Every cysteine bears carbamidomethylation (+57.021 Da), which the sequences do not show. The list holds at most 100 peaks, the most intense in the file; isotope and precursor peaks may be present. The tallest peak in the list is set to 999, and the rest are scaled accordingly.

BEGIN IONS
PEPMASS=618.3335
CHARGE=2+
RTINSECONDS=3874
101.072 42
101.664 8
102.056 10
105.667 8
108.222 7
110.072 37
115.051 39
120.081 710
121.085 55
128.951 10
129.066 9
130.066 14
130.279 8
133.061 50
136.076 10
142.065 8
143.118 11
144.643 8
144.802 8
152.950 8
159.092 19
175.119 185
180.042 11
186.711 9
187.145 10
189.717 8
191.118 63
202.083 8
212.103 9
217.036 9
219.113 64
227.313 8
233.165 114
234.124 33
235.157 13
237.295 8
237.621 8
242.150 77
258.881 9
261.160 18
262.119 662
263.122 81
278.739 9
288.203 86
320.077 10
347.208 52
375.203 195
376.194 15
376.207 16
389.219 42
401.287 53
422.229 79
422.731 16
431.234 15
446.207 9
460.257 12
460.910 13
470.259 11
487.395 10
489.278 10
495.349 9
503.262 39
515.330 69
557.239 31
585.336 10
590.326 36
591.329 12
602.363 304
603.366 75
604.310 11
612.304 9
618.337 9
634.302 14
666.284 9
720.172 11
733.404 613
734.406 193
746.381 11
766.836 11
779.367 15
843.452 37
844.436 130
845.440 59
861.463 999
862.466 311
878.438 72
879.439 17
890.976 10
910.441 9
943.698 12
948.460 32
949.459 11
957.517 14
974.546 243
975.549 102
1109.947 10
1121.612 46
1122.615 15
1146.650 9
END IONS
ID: [+43.0058]-AFIQMSNLIR
How sure: almost certain
Theoretical neutral mass: 1234.6492 Da | Precursor error: +2.6 ppm | Share of listed intensity explained: 87% | Cleavages seen: 9 of 9 | Protein's organism: Homo sapiens | Observed mass: 1234.652 Da | Stretches of unproven order: none
Assignments: 101.07 imm(Q), 115.05 b1, 120.08 imm(F), 121.09 imm(F) iso1, 175.12 y1, 202.08 SN internal, 233.17 FI-CO internal, 234.12 a2, 242.15 IQ internal, 261.16 FI internal, 262.12 b2, 263.12 b2 iso1, 288.20 y2, 347.21 a3, 375.20 b3, 376.21 b3 iso1, 389.22 FIQ internal, 401.29 y3, 422.23 y7-H2O++, 422.73 y7-H2O++ iso1, 431.23 y7++, 446.21 MSNL internal, 503.26 b4, 515.33 y4, 585.34 y5-NH3, 602.36 y5, 603.37 y5 iso1, 618.34 parent++, 634.30 b5, 733.40 y6, 734.41 y6 iso1, 843.45 y7-H2O, 844.44 y7-NH3, 845.44 y7-NH3 iso1, 861.46 y7, 862.47 y7 iso1, 948.46 b8, 949.46 b8 iso1, 957.52 y8-NH3, 974.55 y8, 975.55 y8 iso1, 1121.61 y9, 1122.62 y9 iso1

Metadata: The sample derives from Homo sapiens. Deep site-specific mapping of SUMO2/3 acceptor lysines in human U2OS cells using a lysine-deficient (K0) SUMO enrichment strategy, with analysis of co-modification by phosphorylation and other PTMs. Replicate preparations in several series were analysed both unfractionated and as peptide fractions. Protease used: trypsin. Which fragmentation method? HCD.